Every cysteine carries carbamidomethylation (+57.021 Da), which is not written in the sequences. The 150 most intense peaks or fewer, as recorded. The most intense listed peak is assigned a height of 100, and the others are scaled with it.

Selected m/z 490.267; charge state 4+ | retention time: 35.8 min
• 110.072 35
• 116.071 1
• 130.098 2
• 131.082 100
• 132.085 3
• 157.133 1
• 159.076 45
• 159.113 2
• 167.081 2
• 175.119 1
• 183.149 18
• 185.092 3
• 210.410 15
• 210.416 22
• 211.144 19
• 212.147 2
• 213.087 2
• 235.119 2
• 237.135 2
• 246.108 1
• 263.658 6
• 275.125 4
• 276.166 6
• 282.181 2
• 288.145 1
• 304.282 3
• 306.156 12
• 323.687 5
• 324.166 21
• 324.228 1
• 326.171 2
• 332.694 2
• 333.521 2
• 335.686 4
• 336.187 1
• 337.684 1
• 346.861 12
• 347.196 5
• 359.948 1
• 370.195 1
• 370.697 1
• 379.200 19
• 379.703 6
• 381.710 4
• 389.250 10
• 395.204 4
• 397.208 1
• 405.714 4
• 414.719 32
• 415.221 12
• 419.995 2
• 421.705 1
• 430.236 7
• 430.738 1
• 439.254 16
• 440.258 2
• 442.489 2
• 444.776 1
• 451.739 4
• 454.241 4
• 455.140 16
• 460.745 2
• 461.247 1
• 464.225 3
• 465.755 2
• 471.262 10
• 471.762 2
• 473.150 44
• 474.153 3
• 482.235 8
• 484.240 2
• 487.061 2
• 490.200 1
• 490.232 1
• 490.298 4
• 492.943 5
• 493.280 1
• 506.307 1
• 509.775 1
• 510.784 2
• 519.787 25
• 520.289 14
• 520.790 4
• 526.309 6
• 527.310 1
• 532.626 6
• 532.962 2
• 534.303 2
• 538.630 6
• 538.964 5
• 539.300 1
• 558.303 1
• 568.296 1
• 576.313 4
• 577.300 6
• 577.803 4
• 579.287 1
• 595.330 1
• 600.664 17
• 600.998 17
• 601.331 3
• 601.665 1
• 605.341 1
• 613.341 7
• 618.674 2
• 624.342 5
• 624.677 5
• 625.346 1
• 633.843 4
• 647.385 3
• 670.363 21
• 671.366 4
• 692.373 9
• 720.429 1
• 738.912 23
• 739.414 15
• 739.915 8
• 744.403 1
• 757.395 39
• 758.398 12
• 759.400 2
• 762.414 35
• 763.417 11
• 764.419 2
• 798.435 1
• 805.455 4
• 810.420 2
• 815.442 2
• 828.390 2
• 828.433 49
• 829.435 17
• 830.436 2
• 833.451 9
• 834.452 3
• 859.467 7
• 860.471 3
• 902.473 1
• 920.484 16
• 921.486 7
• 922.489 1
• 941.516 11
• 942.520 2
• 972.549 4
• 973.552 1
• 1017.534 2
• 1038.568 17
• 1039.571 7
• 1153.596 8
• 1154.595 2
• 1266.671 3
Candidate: SASVHPLIDPLASGSHLTR (prob. 99%)
Modifications: none | Chemical formula: C85H140N26O27 | Monoisotopic mass: 1957.0381 Da | Source protein: Atrophin-1 (ATN1, P54259) | Residues: 1073-1091 | Protein's organism: Homo sapiens | Residues whose order the peaks leave open: none
Matched peaks: 110.072: Imm-H | 131.082: a2 | 132.085: a2 isotope | 159.076: b2 | 175.119: y1 | 183.149: internal-PL-CO | 185.092: internal-DP-CO | 211.144: internal-PL | 212.147: internal-PL isotope | 213.087: internal-DP | 235.119: internal-HP | 237.135: internal-VH | 246.108: b3 | 263.658: y4++ | 276.166: y2 | 282.181: internal-PLA | 306.156: internal-SVH-H2O | 324.166: internal-SVH | 324.228: internal-PLI | 326.171: internal-IDP | 335.686: y6++ | 336.187: y6++ isotope | 337.684: b7-H2O++ | 346.861: y10+++ | 347.196: y10+++ isotope | 370.195: y7-H2O++ | 379.200: y7++ | 379.703: y7++ isotope | 389.250: y3 | 395.204: internal-ASVH | 397.208: internal-DPLA | 405.714: y8-H2O++ | 414.719: y8++ | 415.221: y8++ isotope | 439.254: internal-PLID | 440.258: internal-PLID isotope | 451.739: b9-H2O++ | 454.241: a5 | 460.745: b9++ | 461.247: b9++ isotope | 464.225: b5-H2O | 471.262: y9++ | 471.762: y9++ isotope | 482.235: b5 | 492.943: y14+++ | 493.280: y14+++ isotope | 510.784: y10-H2O++ | 519.787: y10++ | 520.289: y10++ isotope | 520.790: y10++ 2nd isotope | 526.309: y4 | 527.310: y4 isotope | 538.630: y15+++ | 538.964: y15+++ isotope | 539.300: y15+++ 2nd isotope | 568.296: y11-H2O++ | 577.300: y11++ | 577.803: y11++ isotope | 579.287: b6 | 595.330: y5-H2O | 600.664: y17+++ | 600.998: y17+++ isotope | 601.331: y17+++ 2nd isotope | 601.665: y17+++ 3rd isotope | 613.341: y5 | 624.342: y18+++ | 624.677: y18+++ isotope | 633.843: y12++ | 670.363: y6 | 671.366: y6 isotope | 692.373: b7 | 738.912: y14++ | 739.414: y14++ isotope | 739.915: y14++ 2nd isotope | 757.395: y7 | 758.398: y7 isotope | 759.400: y7 2nd isotope | 798.435: y15-H2O++ | 805.455: b8 | 810.420: y8-H2O | 828.433: y8 | 829.435: y8 isotope | 830.436: y8 2nd isotope | 902.473: b9-H2O | 920.484: b9 | 921.486: b9 isotope | 922.489: b9 2nd isotope | 941.516: y9 | 942.520: y9 isotope | 1017.534: b10 | 1038.568: y10 | 1039.571: y10 isotope | 1153.596: y11 | 1154.595: y11 isotope | 1266.671: y12

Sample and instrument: The sample comes from Homo sapiens. Fragmented by HCD.